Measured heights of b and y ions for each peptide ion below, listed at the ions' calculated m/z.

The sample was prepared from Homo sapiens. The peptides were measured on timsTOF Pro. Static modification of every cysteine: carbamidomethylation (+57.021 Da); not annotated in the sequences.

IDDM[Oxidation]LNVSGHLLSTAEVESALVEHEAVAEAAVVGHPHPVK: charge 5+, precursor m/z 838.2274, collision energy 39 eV
1) 343.23=61% y3
2) 344.15=79% b3
3) 357.71=100% y6++
4) 491.18=72% b4
5) 549.75=60% b10++
6) 556.32=48% y11++
7) 577.35=57% y5
8) 714.40=26% y6
9) 741.41=70% y15++
10) 771.43=24% y7
11) 817.38=34% b7
12) 870.49=41% y8
13) 938.99=54% y18++
14) 970.97=62% b18++
15) 1040.60=12% y10
16) 1045.06=48% y20++
17) 1124.10=16% y22++
18) 1238.15=49% y24++
19) 1311.72=29% y13
20) 1353.65=72% b25++

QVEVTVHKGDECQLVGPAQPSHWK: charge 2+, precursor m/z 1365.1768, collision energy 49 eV
1) 470.25=36% y3
2) 557.29=26% b5
3) 654.34=100% y5
4) 782.39=24% y6
5) 793.42=24% b7
6) 921.52=40% b8
7) 950.48=19% y8
8) 1007.51=36% y9
9) 1093.56=21% b10

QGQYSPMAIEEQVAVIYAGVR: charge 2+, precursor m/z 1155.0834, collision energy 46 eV
1) 314.15=100% b3
2) 331.21=14% y3
3) 402.25=93% y4
4) 477.21=37% b4
5) 564.24=77% b5
6) 565.31=81% y5
7) 678.39=71% y6
8) 777.46=43% y7
9) 792.33=24% b7
10) 848.50=67% y8
11) 863.37=76% b8
12) 947.57=30% y9
13) 976.46=16% b9
14) 1075.63=28% y10
15) 1204.67=33% y11
16) 1234.54=43% b11
17) 1333.71=57% y12
18) 1446.80=39% y13
19) 1631.77=16% b15

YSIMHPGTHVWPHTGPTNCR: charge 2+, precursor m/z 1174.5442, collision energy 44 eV
1) 632.29=21% b5
2) 704.31=100% y6
3) 1024.47=23% b9
4) 1039.47=87% y9
5) 1123.54=68% b10
6) 1225.55=21% y10

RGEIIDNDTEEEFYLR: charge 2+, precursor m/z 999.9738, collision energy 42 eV
1) 288.20=100% y2
2) 343.17=62% b3
3) 569.34=30% b5
4) 598.33=43% y4
5) 684.37=57% b6
6) 727.38=26% y5
7) 913.44=27% b8
8) 1086.51=61% y8
9) 1272.57=15% b11